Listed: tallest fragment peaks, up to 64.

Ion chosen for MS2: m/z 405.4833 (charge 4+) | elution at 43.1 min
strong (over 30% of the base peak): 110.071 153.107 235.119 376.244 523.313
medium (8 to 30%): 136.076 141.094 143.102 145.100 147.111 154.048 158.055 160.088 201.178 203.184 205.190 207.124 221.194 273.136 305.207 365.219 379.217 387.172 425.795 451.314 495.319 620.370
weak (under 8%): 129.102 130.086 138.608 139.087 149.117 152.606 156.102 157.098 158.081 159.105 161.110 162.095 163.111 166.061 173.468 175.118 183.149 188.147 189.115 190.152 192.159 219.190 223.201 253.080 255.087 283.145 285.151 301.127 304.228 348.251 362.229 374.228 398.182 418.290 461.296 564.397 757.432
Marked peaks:
ion	m/z
y1	451.314
b1	376.244
b2	523.313
b3	620.370
b4	757.432
b4^2+	379.217
a1	348.251
a2	495.319
int(PHY)	398.182
imm. H	110.071
imm. Y	136.076
Proposed sequence: (itraq8)-AFPHYFTK(itraq8), probability 0.98
Modifications: an iTRAQ 8-plex tag on the N-terminus and an iTRAQ 8-plex tag on K8
Monoisotopic mass: 1617.9129 Da
Precursor mass error: -5.4 ppm
Bonds covered: 5 of 7
Precursor neutral mass: 1617.904 Da

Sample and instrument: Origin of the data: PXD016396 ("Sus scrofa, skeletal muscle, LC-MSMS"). Sample origin: Sus scrofa domesticus. Experimental condition: run type: fraction series; strain: Duroc x Landrace x Large White crossbred; material: longissimus dorsi skeletal muscle; multiplexed diets: control (1.31% lysine), lysine deficiency (0.83% lysine), lysine rescue, pooled reference; fraction: 8. The protease here was trypsin. The mass spectrometer used was Orbitrap Fusion, with HCD as the fragmentation method.